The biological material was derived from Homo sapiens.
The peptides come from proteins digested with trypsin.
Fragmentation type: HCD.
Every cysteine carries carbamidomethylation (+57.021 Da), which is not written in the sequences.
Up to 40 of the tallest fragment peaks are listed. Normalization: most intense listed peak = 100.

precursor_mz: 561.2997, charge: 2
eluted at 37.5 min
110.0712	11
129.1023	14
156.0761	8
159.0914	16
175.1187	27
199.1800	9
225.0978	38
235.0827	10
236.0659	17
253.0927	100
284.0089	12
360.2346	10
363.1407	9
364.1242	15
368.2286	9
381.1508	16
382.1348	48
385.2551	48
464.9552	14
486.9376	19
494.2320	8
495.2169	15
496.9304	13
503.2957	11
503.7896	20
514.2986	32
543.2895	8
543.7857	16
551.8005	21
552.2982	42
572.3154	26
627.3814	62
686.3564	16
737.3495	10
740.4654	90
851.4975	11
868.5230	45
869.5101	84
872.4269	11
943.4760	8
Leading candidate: DHQ[+0.9840]LLEPIR
Reliability: almost certain, 99%
Modified residues: deamidation on Q3; Formula: C49H80N14O16; Monoisotopic mass: 1120.5877 Da; Matched intensity: 67%; Bonds covered: 7 of 8
Matched peaks: 175.1187 = y1, 385.2551 = y3, 514.2986 = y4, 627.3814 = y5, 740.4654 = y6, 869.5101 = y7, 503.7896 = y8²⁺, 253.0927 = b2, 382.1348 = b3, 495.2169 = b4, 737.3495 = b6, 368.2286 = y3-NH3, 851.4975 = y7-H2O, 235.0827 = b2-H2O, 364.1242 = b3-H2O, 225.0978 = a2, 552.2982 = precursor-H2O²⁺, 110.0712 = immonium H